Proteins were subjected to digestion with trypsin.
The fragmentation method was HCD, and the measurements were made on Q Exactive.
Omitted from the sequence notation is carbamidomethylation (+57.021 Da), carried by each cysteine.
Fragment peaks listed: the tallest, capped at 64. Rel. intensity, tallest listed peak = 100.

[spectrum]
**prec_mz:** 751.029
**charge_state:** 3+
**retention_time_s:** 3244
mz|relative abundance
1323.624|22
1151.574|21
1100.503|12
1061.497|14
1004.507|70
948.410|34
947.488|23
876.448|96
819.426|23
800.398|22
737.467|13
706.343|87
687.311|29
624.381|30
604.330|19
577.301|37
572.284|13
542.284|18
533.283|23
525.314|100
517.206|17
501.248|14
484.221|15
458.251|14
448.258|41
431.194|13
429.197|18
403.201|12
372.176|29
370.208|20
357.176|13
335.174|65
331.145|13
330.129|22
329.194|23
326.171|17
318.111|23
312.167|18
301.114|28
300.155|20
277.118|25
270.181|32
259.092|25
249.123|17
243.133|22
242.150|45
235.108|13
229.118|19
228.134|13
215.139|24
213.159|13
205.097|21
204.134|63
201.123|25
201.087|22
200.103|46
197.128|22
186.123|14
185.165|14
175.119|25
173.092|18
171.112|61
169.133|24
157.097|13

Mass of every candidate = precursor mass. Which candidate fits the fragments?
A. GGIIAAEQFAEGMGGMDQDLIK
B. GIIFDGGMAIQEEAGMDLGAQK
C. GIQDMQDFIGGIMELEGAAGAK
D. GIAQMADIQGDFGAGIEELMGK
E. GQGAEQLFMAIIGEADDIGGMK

Choice D, GIAQMADIQGDFGAGIEELMGK. Ion types: b and y; matched: 1 for A, 1 for B, 1 for C, 19 for D and 1 for E.

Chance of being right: 99%
Fragment ions: 204.134 is y2 | 335.174 is y3 | 448.258 is y4 | 577.301 is y5 | 706.343 is y6 | 819.426 is y7 | 876.448 is y8 | 947.488 is y9 | 1004.507 is y10 | 1151.574 is y11 | 1323.624 is y13 | 171.112 is b2 | 242.150 is b3 | 370.208 is b4 | 501.248 is b5 | 572.284 is b6 | 687.311 is b7 | 800.398 is b8 | 1100.503 is b11 | 186.123 is y2-H2O | 484.221 is b5-NH3 | 200.103 is internal AQ | 201.123 is internal DI-CO | 205.097 is internal FG | 215.139 is internal IE-CO | 229.118 is internal DI | 243.133 is internal IE | 259.092 is internal EE | 300.155 is internal ADI | 301.114 is internal QGD | 318.111 is internal MAD | 331.145 is internal AQM | 357.176 is internal DIQ | 372.176 is internal IEE | 429.197 is internal GIEE | 431.194 is internal MADI